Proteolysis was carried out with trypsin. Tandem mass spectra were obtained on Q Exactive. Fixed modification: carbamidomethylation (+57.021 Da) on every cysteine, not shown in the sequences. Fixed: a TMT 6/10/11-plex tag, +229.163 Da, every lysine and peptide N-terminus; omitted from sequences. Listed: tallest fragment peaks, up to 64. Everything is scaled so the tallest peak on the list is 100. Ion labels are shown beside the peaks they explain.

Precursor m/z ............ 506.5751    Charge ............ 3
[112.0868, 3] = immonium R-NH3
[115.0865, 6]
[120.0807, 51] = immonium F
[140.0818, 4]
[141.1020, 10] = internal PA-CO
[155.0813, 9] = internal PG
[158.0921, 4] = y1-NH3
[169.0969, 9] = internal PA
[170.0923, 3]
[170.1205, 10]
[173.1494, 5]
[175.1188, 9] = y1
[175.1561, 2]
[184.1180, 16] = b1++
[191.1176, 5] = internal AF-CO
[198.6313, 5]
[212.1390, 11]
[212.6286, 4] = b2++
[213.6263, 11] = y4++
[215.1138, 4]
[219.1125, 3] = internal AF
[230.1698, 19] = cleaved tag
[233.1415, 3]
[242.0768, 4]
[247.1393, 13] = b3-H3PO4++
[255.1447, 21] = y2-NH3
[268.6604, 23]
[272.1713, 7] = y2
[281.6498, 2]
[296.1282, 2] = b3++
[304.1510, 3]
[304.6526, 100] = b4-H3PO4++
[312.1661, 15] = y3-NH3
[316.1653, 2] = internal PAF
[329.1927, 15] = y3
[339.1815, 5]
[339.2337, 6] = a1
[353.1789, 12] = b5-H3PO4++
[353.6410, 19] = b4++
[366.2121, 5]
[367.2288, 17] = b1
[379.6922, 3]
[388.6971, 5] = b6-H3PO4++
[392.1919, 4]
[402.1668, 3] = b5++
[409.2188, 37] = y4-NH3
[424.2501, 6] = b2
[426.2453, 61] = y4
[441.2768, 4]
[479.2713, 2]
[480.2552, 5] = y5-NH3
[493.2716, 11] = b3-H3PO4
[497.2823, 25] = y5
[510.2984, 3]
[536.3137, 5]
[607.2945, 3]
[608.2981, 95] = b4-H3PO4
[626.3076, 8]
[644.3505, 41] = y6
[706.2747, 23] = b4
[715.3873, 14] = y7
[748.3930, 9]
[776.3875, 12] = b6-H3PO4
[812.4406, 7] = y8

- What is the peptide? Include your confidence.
  HGS(+79.97)DPAFAPGPR [very strong, 99%]

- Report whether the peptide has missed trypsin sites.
  The peptide contains none.

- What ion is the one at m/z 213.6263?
  At m/z 213.6263 the ion is y4++, which denotes the last 4 residues (PGPR), charge 2+.

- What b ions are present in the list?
  b1, b2, b3, b4 and b5.